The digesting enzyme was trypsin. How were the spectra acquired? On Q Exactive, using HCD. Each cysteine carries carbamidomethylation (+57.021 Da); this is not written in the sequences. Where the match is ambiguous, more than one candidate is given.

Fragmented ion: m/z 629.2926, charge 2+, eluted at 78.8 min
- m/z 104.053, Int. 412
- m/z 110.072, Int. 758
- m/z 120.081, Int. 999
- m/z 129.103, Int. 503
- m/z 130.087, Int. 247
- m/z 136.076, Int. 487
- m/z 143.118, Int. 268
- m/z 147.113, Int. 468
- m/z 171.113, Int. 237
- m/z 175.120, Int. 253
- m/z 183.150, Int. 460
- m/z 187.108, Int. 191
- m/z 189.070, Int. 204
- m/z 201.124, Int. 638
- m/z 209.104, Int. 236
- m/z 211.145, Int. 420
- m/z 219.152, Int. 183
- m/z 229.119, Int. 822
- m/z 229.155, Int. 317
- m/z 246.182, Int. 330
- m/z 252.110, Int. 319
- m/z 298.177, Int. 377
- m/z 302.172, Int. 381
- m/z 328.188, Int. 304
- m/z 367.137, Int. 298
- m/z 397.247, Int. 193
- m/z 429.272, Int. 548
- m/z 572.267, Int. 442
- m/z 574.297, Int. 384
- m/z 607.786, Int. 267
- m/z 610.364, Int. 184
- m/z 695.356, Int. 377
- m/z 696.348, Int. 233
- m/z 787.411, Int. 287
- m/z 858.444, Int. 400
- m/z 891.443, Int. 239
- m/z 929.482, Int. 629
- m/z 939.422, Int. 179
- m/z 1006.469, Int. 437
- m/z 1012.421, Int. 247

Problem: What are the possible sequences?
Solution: [Carbamyl]-AHDLCWGEVK (0.85); alternatively anything else (0.15)

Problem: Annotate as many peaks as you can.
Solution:
* 110.072 = Imm-H
* 129.103 = y1-H2O
* 130.087 = y1-NH3
* 147.113 = y1
* 229.155 = y2-NH3
* 246.182 = y2
* 252.110 = b2
* 367.137 = b3
* 572.267 = y9^2
* 891.443 = y7
* 1006.469 = y8